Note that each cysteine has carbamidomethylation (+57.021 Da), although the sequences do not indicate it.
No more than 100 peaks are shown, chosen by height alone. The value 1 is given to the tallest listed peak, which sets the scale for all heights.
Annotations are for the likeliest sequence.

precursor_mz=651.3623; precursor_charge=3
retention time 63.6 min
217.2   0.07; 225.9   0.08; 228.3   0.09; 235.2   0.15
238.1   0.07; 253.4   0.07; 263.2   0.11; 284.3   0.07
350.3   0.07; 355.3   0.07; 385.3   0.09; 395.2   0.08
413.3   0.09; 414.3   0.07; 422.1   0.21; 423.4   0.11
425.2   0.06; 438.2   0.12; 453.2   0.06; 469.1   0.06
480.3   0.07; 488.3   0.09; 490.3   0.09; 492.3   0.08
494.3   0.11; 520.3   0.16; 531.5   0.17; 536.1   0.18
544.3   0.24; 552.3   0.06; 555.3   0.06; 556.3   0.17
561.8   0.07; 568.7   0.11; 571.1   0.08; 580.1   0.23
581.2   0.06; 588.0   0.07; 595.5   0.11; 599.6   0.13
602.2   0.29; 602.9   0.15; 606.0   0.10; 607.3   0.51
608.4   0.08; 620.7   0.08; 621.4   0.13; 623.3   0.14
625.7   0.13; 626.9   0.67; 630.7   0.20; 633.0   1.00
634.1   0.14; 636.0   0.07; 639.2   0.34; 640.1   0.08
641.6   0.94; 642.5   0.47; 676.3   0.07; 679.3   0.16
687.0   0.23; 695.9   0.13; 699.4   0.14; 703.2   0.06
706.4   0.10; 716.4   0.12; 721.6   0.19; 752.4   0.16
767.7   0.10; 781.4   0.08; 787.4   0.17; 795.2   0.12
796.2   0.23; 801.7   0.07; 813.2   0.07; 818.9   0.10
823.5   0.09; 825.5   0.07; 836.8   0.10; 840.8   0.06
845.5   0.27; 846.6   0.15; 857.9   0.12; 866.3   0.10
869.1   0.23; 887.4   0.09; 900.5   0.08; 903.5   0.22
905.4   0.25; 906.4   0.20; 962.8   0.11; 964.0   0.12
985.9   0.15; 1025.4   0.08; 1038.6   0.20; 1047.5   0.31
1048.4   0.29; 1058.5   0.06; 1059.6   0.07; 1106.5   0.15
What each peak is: 438.2: y3, 453.2: y8²⁺, 520.3: y9²⁺, 580.1: y5, 581.2: y5 iso1, 639.2: y11²⁺, 679.3: y6, 687.0: b12²⁺ or y12-H2O²⁺, 695.9: y12²⁺, 752.4: y13²⁺, 845.5: y15²⁺, 905.4: y8, 1047.5: b9
ID: FDVSLLHTK(+6)PEVAAQER(+6) (confidence 99%)
Modified residues: a heavy SILAC label on K9 and a heavy SILAC label on R17
Calculated monoisotopic mass: 1951.0566 Da
Mass error: +4.3 ppm
Explained intensity: 16%
Bond coverage: 9 of 16
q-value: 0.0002
From protein: Advillin (Avil, O88398)
Residues: 372-388
Observed mass: 1951.065 Da
Residues the ladder does not order: F1-D2, V3-S4, H7-T8, P10-E11, Q15-R17

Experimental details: Sample source (organism): Mus musculus. The sample: strain: TtT/GF; material: cultured cells; silac mix: vehicle (light) and SB431542 TGFβ receptor I inhibitor (heavy); fraction: fraction 9. Enzymatic digestion was performed using trypsin. Recorded on LTQ Orbitrap. Fragment m/z values are accurate only to about 0.5.